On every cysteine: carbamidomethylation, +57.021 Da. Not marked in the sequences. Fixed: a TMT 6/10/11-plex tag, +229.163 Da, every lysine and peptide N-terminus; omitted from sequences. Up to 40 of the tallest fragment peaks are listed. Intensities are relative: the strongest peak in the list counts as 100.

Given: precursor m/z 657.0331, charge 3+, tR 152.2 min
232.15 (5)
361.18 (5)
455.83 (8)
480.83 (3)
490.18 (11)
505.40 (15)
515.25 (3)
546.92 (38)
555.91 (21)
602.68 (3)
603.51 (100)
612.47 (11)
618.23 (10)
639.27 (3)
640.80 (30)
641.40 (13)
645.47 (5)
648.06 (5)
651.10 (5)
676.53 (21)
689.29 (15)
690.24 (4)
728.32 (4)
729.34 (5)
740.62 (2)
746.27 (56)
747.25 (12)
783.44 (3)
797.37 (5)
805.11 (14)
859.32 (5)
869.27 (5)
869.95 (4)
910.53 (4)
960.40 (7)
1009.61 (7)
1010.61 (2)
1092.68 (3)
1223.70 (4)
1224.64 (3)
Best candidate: IPEVELVTLGAQEEGR
Estimated probability: 99%
Close rivals: n/a
Elemental formula: C83[13C]4H146N21[15N]O29 | Monoisotopic mass: 1968.0731 Da | Precursor mass error: +2.2 ppm | Intensity explained: 91% | Bond coverage: 10 of 15 | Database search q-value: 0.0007 | From protein: Periaxin (PRX, Q9BXM0) | Position in protein: 1096-1111 | Measured neutral mass: 1968.077 Da
What each peak is:
603.51	b9-H2O^2
746.27	y7
546.92	b8-H2O^2
640.80	b10^2
555.91	b8^2
676.53	b11^2
689.29	y6
505.40	b7^2
805.11	b13^2 or y15-H2O^2
747.25	y7 iso1
612.47	b9^2
490.18	y4
618.23	y5
455.83	b6^2
960.40	y9
1009.61	b7
361.18	y3
797.37	b5
859.32	y8
729.34	y7-NH3
232.15	y2
869.95	b14^2
1223.70	b9
910.53	b6
690.24	y6 iso1
728.32	y7-H2O
480.83	y9^2
1092.68	b8-H2O
1224.64	b9 iso1
740.62	b12^2
1010.61	b7 iso1

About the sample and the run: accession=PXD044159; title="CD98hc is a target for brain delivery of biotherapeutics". Source species: Homo sapiens. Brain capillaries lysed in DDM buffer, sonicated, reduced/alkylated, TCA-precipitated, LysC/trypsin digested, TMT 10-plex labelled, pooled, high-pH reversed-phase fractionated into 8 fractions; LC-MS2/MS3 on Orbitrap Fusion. The peptides result from digestion with trypsin. Setup: Orbitrap Fusion, CID. MS2 resolution: low (0.5 m/z tolerance).